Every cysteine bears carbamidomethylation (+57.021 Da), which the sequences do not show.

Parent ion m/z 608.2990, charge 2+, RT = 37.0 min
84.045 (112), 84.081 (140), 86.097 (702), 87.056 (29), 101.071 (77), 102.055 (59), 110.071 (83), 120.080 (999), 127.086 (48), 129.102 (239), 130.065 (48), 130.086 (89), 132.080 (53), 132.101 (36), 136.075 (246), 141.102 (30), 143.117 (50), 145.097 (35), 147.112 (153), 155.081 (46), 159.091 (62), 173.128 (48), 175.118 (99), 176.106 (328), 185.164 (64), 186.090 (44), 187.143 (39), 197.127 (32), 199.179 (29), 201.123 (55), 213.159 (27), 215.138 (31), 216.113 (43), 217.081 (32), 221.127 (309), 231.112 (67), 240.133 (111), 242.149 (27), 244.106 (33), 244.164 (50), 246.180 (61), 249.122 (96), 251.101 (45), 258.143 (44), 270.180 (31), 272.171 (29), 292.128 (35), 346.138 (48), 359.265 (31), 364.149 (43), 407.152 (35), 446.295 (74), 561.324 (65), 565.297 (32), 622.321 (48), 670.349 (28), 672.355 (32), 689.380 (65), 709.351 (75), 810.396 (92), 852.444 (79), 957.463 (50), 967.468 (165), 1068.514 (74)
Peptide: FTDYQDSLVK
Conf.: 99%
Monoisotopic mass: 1214.5819 Da; Error: +1.3 ppm; Bond coverage: 9 of 9; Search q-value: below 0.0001; Protein: ABC transmembrane type-1 domain-containing protein (PTTT1_LOCUS41032, A0A8J9TAL0); Protein's organism: Phaeodactylum tricornutum; Order not fixed by the main ion series: none
Peaks accounted for: 147.11 = y1, 246.18 = y2, 359.27 = y3, 446.30 = y4, 561.32 = y5, 689.38 = y6, 852.44 = y7, 967.47 = y8, 1068.51 = y9, 249.12 = b2, 364.15 = b3, 129.10 = y1-H2O, 130.09 = y1-NH3, 672.36 = y6-NH3, 231.11 = b2-H2O, 346.14 = b3-H2O, 221.13 = a2, 173.13 = int SL-CO, 185.16 = int LV-CO, 201.12 = int SL, 213.16 = int LV, 217.08 = int TD, 292.13 = int YQ, 407.15 = int DYQ, 84.05 = imm. Q-NH3, 84.08 = imm. K-NH3, 86.10 = imm. L/I, 101.07 = imm. Q, 120.08 = imm. F, 136.08 = imm. Y

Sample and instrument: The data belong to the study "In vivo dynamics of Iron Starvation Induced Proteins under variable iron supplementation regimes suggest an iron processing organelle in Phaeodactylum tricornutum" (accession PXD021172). The sample was sourced from Phaeodactylum tricornutum. Sample details: material: cells. The digestion used trypsin. The instrument in this experiment was Q Exactive Plus.